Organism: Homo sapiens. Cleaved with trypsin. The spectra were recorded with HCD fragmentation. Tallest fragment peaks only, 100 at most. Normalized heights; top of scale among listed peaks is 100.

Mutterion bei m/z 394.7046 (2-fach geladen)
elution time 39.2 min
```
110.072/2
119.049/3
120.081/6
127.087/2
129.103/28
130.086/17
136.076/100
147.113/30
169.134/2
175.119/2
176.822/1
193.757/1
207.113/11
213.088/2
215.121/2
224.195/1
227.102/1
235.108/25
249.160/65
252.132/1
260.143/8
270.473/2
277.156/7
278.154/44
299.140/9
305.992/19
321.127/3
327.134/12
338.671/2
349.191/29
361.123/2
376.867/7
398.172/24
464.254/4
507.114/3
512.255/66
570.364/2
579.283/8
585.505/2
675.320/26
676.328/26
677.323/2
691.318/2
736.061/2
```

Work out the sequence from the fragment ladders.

The 2+ precursor at m/z 394.7046 corresponds to a neutral mass of 787.395 Da.

Reading the y ions from the C-terminus, with water plus a proton (19.018) as the start:
y1 147.113: +128.095 = K
y2 278.154: +131.041 = M
y3 349.191: +71.037 = A
y4 512.255: +163.064 = Y
y5 675.320: +163.065 = Y
Last y -> MH+ (whole peptide): 113.08 = L/I

It matches LYYAMK, which is 787.394 Da by calculation. The mass differences alone cannot distinguish L from I.

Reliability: 0.99
Ions assigned: 129.103 (y_1-H2O) | 130.086 (y_1-NH3) | 136.076 (Y immonium) | 147.113 (y_1) | 207.113 (int. YA-CO) | 235.108 (int. YA) | 249.160 (a_2) | 260.143 (y_2-H2O) | 277.156 (b_2) | 278.154 (y_2) | 299.140 (int. YY-CO) | 327.134 (int. YY) | 349.191 (y_3) | 398.172 (int. YYA) | 512.255 (y_4) | 675.320 (y_5)